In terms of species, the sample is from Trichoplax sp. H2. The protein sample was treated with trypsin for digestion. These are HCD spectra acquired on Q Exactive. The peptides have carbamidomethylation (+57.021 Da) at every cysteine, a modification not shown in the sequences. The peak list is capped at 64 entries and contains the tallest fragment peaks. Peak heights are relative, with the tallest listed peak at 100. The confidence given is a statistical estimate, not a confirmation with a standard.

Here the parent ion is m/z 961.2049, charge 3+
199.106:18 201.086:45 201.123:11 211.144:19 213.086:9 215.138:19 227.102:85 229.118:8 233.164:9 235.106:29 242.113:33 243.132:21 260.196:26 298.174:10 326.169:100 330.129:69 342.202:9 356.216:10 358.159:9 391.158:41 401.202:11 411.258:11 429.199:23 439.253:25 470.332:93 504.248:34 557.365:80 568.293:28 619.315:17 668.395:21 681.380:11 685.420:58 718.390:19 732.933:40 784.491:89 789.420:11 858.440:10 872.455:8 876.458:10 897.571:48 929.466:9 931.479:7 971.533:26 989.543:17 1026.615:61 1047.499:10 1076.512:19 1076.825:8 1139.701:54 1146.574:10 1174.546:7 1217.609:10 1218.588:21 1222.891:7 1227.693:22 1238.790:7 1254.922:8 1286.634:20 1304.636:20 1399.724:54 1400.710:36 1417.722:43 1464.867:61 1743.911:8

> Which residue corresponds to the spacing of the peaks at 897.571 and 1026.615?
With a residue mass of 129.043, glutamate (E) matches the gap of 129.044.

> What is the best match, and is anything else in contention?
AEEVPEGVHVVASIPEVIELVQSPLLK
Conf.: 0.99

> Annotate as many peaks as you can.
PE-CO internal 199.106
b2 201.086
SI internal 201.123
IP internal 211.144
IE-CO internal 215.138
PE internal 227.102
EV internal 229.118
IE internal 243.132
y2 260.196
SIP internal 298.174
EVP internal 326.169
b3 330.129
EVI internal 342.202
IEL internal 356.216
EEV internal 358.159
a4 401.202
SPLL internal 411.258
b4 429.199
IPEV internal 439.253
y4 470.332
y5 557.365
PEVIE internal 568.293
PEGVHV internal 619.315
y6-NH3 668.395
PEVIEL internal 681.380
y6 685.420
y13++ 732.933
y7 784.491
y8 897.571
y9 1026.615
b10 1047.499
y10 1139.701
b11 1146.574
b12 1217.609
b13-H2O 1286.634
b13 1304.636
b14-H2O 1399.724
b14 1417.722
y13 1464.867

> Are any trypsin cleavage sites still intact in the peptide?
None were missed.